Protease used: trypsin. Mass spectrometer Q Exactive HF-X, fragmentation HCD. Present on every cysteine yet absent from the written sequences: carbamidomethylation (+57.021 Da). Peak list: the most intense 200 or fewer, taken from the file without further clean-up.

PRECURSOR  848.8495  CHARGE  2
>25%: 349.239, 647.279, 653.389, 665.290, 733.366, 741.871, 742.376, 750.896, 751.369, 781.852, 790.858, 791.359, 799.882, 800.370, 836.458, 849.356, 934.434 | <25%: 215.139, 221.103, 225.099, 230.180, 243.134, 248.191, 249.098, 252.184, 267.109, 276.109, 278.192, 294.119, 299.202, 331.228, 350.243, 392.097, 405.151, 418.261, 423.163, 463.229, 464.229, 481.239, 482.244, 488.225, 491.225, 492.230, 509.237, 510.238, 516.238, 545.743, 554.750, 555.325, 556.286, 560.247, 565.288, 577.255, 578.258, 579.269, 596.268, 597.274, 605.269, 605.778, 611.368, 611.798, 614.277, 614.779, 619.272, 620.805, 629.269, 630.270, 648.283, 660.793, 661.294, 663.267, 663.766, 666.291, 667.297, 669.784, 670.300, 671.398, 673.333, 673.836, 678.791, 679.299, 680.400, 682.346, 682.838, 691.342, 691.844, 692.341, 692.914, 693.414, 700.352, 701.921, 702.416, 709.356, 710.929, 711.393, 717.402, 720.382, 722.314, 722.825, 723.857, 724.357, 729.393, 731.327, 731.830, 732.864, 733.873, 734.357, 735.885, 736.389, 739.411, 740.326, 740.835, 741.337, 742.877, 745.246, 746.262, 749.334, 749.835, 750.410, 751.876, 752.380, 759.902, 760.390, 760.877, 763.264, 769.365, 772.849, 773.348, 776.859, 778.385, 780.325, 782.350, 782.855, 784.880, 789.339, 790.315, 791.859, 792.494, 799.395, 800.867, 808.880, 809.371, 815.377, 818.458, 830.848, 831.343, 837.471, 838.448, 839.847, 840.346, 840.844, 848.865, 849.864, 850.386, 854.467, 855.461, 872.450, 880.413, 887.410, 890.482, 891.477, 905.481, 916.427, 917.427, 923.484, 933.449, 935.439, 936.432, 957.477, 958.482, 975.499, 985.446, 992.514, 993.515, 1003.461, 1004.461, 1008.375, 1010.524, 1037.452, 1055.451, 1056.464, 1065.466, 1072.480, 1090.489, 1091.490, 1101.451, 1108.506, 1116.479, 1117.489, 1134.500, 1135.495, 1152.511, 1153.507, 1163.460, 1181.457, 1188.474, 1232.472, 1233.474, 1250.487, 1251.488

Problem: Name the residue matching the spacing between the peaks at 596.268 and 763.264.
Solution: The spacing comes out at 166.996. That corresponds to serine (S) with phosphorylation, residue mass 166.998.

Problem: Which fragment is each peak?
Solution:
| m/z | ion |
|---|---|
| 252.184 | y2 +K(+4.03)T |
| 349.239 | y3 +P |
| 516.238 | y4 +S(+79.97) |
| 740.326 | y6 +SH |
| 934.434 | y8 +PP |
| 1188.474 | y10 +SS(+79.97) |
| 663.267 | y11(2+) +H |
| 243.134 | b2 +EI |
| 509.237 | b4 +EH |
| 596.268 | b5 +S |
| 763.264 | b6 +S(+79.97) |
| 1181.457 | b10 |
| 331.228 | y3-H2O |
| 418.261 | y4-H3PO4 |
| 555.325 | y5-H3PO4 |
| 722.314 | y6-H2O |
| 739.411 | y7-H3PO4 |
| 836.458 | y8-H3PO4 |
| 916.427 | y8-H2O |
| 1003.461 | y9-H3PO4 |
| 1090.489 | y10-H3PO4 |
| 545.743 | y10-H3PO4(2+) |
| 614.277 | y11-H3PO4(2+) |
| 678.791 | y12-H3PO4(2+) |
| 491.225 | b4-H2O |
| 578.258 | b5-H2O |
| 665.290 | b6-H3PO4 |
| 745.246 | b6-H2O |
| 1163.460 | b10-H2O |
| 1250.487 | b11-H3PO4 |
| 780.325 | b13-H2O(2+) |
| 215.139 | a2 |
| 481.239 | a4 |
| 839.847 | p-H2O(2+) |
| 392.097 | int HSS(+79.97) |
| 350.243 | y3 iso1 |
| 482.244 | a4 iso1 |
| 492.230 | b4-H2O iso1 |
| 510.238 | b4 iso1 |
| 597.274 | b5 iso1 |
| 614.779 | y11-H3PO4(2+) iso1 |
| 663.766 | y11(2+) iso1 |
| 666.291 | b6-H3PO4 iso1 |
| 667.297 | b6-H3PO4 iso2 |
| 679.299 | y12-H3PO4(2+) iso1 |
| 840.346 | p-H2O(2+) iso1 |
| 840.844 | p-H2O(2+) iso2 |
| 917.427 | y8-H2O iso1 |
| 935.439 | y8 iso1 |
| 1004.461 | y9-H3PO4 iso1 |
| 1091.490 | y10-H3PO4 iso1 |
| 1251.488 | b11-H3PO4 iso1 |

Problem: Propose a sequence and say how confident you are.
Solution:
- EIEHSS(+79.97)PPSHS(+79.97)PK(+4.03)T 98%